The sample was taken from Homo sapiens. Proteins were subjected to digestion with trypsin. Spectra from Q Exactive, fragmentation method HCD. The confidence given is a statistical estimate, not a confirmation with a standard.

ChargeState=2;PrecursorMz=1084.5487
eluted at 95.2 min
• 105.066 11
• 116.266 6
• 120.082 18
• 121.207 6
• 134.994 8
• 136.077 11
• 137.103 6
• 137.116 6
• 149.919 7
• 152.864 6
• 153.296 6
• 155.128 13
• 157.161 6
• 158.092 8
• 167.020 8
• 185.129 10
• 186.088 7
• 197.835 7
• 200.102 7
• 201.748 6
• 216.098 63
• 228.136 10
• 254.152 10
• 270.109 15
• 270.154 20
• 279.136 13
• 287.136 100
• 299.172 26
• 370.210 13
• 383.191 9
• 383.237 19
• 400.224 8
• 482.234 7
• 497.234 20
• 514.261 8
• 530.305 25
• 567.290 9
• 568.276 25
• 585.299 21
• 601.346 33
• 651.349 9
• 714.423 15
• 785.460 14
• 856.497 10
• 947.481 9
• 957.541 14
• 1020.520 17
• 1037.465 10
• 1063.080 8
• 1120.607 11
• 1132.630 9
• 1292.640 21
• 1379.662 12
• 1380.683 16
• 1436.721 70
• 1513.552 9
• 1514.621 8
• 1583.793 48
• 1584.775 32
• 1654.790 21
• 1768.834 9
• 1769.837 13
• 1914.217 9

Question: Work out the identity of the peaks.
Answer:
155.128	y1
270.154	y2
383.237	y3
530.305	y4
601.346	y5
714.423	y6
785.460	y7
856.497	y8
957.541	y9
1120.607	y10
1292.640	y12
1436.721	y14
1583.793	y15
1654.790	y16
1768.834	y17
216.098	b2
287.136	b3
400.224	b4
514.261	b5
585.299	b6
137.116	y1-H2O
270.109	b3-NH3
383.191	b4-NH3
497.234	b5-NH3
567.290	b6-H2O
568.276	b6-NH3
158.092	internal NA-CO
185.129	internal AL
186.088	internal NA
200.102	internal QA
228.136	internal LN
299.172	internal ALN
370.210	internal ALNA
120.082	immonium F
136.077	immonium Y
1769.837	y17 iso1

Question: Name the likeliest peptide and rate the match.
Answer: SQALNAFGSGDYTAAIAFLDK(+8) (secure, 99%)

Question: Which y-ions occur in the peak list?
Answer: y1, y2, y3, y4, y5, y6, y7, y8, y9, y10, y12, y14, y15, y16 and y17.

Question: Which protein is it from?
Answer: DnaJ homolog subfamily C member 3 (DNAJC3, Q13217), residues 159 to 179.

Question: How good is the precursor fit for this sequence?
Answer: Calculated m/z 1084.5411 implies an error of +7.0 ppm.